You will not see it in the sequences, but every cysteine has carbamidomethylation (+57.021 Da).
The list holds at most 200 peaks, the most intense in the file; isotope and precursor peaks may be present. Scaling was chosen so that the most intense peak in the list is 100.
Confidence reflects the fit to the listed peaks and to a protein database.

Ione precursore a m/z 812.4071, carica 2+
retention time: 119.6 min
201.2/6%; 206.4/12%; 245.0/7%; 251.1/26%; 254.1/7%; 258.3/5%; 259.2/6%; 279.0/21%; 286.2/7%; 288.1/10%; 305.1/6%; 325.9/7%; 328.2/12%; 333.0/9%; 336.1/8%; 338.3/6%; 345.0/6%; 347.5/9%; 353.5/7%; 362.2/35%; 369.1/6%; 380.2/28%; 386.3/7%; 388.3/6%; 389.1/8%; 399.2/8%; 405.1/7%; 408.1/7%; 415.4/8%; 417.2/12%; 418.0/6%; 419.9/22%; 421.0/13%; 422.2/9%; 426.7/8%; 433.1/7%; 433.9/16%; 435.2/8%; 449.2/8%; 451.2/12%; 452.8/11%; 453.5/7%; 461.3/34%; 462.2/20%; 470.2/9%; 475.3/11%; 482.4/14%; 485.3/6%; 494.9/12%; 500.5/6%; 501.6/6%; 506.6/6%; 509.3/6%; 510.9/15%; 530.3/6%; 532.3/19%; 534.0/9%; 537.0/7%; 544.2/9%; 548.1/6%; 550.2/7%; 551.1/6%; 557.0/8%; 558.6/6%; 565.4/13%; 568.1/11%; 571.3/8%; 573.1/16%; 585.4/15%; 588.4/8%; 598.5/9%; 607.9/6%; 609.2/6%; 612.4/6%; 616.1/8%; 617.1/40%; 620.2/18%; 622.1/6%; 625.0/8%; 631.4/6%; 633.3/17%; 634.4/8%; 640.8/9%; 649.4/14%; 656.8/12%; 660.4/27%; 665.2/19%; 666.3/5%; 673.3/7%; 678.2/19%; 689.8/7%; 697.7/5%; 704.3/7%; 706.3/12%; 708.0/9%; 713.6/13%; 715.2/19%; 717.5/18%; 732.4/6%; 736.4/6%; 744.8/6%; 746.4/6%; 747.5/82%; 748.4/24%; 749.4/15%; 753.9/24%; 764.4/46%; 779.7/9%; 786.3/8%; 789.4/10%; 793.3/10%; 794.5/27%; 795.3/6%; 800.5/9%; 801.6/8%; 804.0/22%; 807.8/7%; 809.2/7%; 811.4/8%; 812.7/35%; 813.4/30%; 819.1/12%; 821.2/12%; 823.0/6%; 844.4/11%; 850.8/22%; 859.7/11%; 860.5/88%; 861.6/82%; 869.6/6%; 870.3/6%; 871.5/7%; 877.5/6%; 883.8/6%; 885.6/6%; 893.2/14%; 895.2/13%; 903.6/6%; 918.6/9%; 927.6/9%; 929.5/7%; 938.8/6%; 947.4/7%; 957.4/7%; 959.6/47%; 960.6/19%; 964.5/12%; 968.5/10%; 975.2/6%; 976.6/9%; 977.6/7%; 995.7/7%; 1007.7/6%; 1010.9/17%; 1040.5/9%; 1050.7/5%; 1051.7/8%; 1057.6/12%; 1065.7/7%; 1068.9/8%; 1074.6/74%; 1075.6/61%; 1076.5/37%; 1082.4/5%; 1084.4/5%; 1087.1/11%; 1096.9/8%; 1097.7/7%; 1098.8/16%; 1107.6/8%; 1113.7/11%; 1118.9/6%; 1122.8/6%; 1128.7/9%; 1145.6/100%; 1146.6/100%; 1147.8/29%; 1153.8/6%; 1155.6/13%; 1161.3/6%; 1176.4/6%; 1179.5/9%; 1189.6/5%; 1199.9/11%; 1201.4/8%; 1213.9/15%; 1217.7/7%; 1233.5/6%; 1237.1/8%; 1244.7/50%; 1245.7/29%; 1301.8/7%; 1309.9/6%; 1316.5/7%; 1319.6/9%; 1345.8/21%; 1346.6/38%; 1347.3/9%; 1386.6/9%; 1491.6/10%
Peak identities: 1145.6: y10 | 860.5: y7 | 747.5: y6 | 1074.6: y9 | 1075.6: y9 M+1 | 1244.7: y11 | 959.6: y8 | 764.4: b7 | 362.2: b3-18 | 461.3: b4-18 | 1245.7: y11 M+1 | 380.2: b3 | 660.4: y5 | 251.1: a2 | 748.4: y6 M+1 | 279.0: b2 | 1345.8: y12 | 532.3: y4 or b5-18 | 960.6: y8 M+1 | 665.2: b6 | 964.5: b9 | 1057.6: y9-17 | 451.2: a4 | 417.2: y3 | 288.1: y2 | 1319.6: b12-17 | 550.2: b5 | 746.4: b7-18 | 877.5: b8 | 1189.6: b11-18 | 666.3: b6 M+1
Peptide call: MFTVADVLSQDELR
Match confidence: almost certain
Formula: C70H114N18O24S
Precursor error: +1.4 ppm
Bonds covered: 10 of 13
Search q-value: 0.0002
Organism: Homo sapiens
Peptide ends: one end was not made by the enzyme
Residues the ladder does not order: M1-F2, Q10-D11, L13-R14

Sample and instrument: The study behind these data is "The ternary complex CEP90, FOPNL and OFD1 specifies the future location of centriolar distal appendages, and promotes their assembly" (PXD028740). This one is from Homo sapiens. Sample details: strain: HEK293 Flp-In T-REx; material: centrosome-nucleus complexes; extract: streptavidin pull-down (BioID). The proteins had been digested by trypsin. Spectra were recorded on Orbitrap Fusion using CID fragmentation. The fragment scans are low resolution (about ±0.5 m/z).